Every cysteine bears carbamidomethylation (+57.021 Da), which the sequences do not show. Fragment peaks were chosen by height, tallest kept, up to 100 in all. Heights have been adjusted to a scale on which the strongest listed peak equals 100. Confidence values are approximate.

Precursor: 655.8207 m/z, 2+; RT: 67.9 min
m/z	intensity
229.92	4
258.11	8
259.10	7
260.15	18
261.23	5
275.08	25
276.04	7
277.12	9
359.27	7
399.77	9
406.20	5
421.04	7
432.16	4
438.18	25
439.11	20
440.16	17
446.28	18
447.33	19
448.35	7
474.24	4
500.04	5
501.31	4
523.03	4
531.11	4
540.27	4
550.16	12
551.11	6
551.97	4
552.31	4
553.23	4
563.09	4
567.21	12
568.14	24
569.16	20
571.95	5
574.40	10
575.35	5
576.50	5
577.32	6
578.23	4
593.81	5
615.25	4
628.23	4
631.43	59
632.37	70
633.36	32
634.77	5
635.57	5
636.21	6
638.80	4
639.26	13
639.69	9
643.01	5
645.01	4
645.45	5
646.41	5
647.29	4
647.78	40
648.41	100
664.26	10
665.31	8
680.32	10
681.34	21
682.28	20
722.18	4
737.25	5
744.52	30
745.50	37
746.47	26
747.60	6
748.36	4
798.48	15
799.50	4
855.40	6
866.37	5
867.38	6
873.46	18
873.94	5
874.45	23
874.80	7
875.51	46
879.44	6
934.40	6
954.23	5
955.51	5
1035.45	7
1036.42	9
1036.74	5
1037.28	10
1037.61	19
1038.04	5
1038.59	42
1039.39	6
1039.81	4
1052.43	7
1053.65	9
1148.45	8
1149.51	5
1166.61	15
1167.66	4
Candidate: CNYELGQSVLK [0.99]
Formula: C56H91N15O19S
Calculated mass: 1309.6336 Da
Share of listed intensity explained: 27%
Bonds covered: 8 of 10
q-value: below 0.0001
Protein: Phospholipid scramblase (AB1Y20_003080, A0AB34JD23)
Protein positions: 63-73
Organism: Prymnesium parvum
Residues the ladder does not order: C1-N2, L10-K11
Assigned peaks: 631.43 is y6; 647.78 is precursor-NH3++; 744.52 is y7; 438.18 is b3; 275.08 is b2; 873.46 is y8; 446.28 is y4; 260.15 is y2; 550.16 is b4-NH3; 567.21 is b4; 574.40 is y5; 680.32 is b5; 1036.42 is y9; 258.11 is b2-NH3; 359.27 is y3; 421.04 is b3-NH3; 855.40 is y8-H2O; 551.11 is b4-NH3 M+1; 934.40 is b8-H2O; 737.25 is b6

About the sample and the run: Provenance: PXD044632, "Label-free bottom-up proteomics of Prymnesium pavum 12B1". organism=Prymnesium parvum. Sample details: strain: 12B1; material: lyophilized cell pellet; extract: tryptic peptides (urea/SDS lysate). Protease for the digest: trypsin. Instrument: Orbitrap Fusion, CID. The fragment scans are low resolution (about ±0.5 m/z).